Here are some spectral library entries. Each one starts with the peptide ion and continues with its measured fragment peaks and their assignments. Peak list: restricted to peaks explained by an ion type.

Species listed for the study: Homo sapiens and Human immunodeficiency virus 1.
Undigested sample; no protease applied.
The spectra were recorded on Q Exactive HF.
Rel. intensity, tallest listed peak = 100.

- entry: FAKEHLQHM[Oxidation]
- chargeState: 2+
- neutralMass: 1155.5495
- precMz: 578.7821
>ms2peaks
84.045 4.9 immonium E-H2O
84.081 100.0 immonium K-NH3
86.097 3.7 immonium L/I
110.072 21.9 immonium H
120.081 13.4 immonium F
166.053 17.5 y1
191.118 10.2 a2
219.113 5.8 b2
239.114 8.6 y2-CH4SO
303.112 20.1 y2
413.160 3.9 y3-H2O
414.144 4.3 y3-NH3
431.170 3.5 y3
458.240 5.6 b4-H2O
476.250 9.9 b4
544.255 7.3 y4
569.777 4.4 prec-H2O++
613.309 4.9 b5
617.315 5.8 y5-CH4SO
681.313 13.0 y5
726.392 5.8 b6
746.358 6.1 y6-CH4SO
810.356 10.0 y6
854.451 9.9 b7
874.452 10.7 y7-CH4SO
938.451 25.5 y7
945.488 8.6 y8-CH4SO
963.515 19.8 a8
991.511 15.6 b8
1009.488 11.2 y8
1156.556 61.9 prec
ID confidence: 99%

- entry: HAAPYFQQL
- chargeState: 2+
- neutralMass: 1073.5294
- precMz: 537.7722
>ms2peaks
84.045 28.3 immonium Q-NH3
86.097 100.0 immonium L/I
101.071 23.4 immonium Q
110.072 35.5 immonium H
120.081 92.4 immonium F
132.102 9.8 y1
136.076 27.1 immonium Y
209.103 11.1 b2
240.134 3.4 int AAP
242.150 18.2 y2-H2O
243.134 15.9 y2-NH3
257.124 9.3 int QQ
260.161 6.0 y2
276.134 10.2 int FQ
280.140 8.8 b3
344.166 3.1 b6++
371.193 3.5 y3-NH3
540.257 45.3 b5
659.329 4.2 a6
687.325 17.1 b6
815.383 5.7 b7
ID confidence: 99%

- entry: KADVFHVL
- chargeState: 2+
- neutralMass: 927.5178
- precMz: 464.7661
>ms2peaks
72.081 47.5 immonium V
84.081 40.6 immonium K-NH3
86.096 27.1 immonium L/I
101.107 2.5 a1
110.071 34.2 immonium H
120.081 15.0 immonium F
132.102 8.1 y1
183.112 2.3 b2-NH3
231.170 11.1 y2
237.134 3.2 int HV
285.134 2.9 int FH
368.228 4.6 y3
384.203 2.8 int VFH
499.229 3.5 int DVFH
544.275 3.8 b5-NH3
561.302 15.7 b5
670.366 20.5 a6
681.331 27.7 b6-NH3
698.360 100.0 b6
729.391 3.6 y6
769.432 5.4 a7
780.400 3.5 b7-NH3
797.427 10.6 b7
800.426 5.2 y7
928.521 15.0 prec
ID confidence: 99%

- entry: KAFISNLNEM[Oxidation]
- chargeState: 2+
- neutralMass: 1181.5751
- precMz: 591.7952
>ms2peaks
84.044 8.6 immonium E-H2O
84.081 63.6 immonium K-NH3
86.096 46.0 immonium L/I
102.055 13.1 immonium E
120.080 22.7 immonium F
166.053 100.0 y1
200.139 11.6 b2
202.082 5.7 int SN
219.113 4.7 int AF
226.081 5.1 int NE-H2O
228.134 6.3 int NL
244.093 8.9 int NE
277.085 57.1 y2-H2O
295.095 22.0 y2
315.166 5.9 int ISN
329.196 7.7 b3-H2O
347.207 11.0 b3
391.128 6.9 y3-H2O
409.138 12.7 y3
432.296 13.5 a4
442.280 5.8 b4-H2O
460.291 33.1 b4
505.195 5.1 y4-NH3
547.322 7.3 b5
644.338 6.4 b6-NH3
661.365 11.9 b6
774.449 13.0 b7
871.465 5.5 b8-NH3
888.492 11.6 b8
1000.508 7.4 b9-NH3
1017.535 16.1 b9
ID confidence: 99%

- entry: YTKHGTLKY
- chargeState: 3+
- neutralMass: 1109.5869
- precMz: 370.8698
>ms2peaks
84.081 19.5 immonium K-NH3
86.097 28.0 immonium L/I
110.071 23.4 immonium H
136.076 100.0 immonium Y
182.081 11.2 y1
237.123 4.6 a2
310.176 3.6 y2
718.388 11.6 y6
947.530 14.1 y8
1110.593 6.5 prec
ID confidence: 99%